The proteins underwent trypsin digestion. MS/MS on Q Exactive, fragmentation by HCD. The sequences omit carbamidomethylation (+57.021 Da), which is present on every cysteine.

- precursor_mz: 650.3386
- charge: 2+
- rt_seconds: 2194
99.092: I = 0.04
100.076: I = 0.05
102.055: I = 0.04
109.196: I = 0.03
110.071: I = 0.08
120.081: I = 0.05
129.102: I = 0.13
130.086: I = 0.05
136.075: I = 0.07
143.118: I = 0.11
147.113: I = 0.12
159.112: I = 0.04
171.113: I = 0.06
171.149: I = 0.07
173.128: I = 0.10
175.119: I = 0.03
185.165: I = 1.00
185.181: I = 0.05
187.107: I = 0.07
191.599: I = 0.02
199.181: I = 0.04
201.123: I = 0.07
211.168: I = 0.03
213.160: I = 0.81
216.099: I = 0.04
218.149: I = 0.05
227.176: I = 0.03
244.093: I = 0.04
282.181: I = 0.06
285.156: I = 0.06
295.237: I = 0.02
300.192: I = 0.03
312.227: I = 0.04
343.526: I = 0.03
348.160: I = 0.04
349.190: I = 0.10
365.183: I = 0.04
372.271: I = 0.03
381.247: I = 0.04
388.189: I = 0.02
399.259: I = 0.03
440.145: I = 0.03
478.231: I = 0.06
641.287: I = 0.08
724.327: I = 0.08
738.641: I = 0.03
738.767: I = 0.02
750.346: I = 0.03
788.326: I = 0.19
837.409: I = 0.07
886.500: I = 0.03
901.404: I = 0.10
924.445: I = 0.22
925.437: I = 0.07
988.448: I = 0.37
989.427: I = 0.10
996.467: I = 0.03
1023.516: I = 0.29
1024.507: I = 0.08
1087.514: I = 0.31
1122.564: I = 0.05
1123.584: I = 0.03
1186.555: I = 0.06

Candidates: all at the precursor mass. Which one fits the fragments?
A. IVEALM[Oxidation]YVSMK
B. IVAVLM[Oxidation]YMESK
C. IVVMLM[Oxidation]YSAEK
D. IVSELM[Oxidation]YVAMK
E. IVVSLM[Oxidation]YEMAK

Chosen: E (IVVSLM[Oxidation]YEMAK).

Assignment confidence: 99%
Annotated peaks: immonium E = 102.055, y1-H2O = 129.102, y1-NH3 = 130.086, immonium Y = 136.075, y1 = 147.113, internal VS-CO = 159.112, a2 = 185.165, internal VS = 187.107, y2-NH3 = 201.123, b2 = 213.160, y2 = 218.149, internal VSL-H2O = 282.181, internal VSL = 300.192, b3 = 312.227, internal SLM[Oxidation] = 348.160, y3 = 349.190, b4-H2O = 381.247, b4 = 399.259, internal M[Oxidation]YE = 440.145, y4 = 478.231, y5 = 641.287, y6-CH4SO = 724.327, y6 = 788.326, y7 = 901.404, y8-CH4SO = 924.445, y8 = 988.448, y9-CH4SO = 1023.516, y9 = 1087.514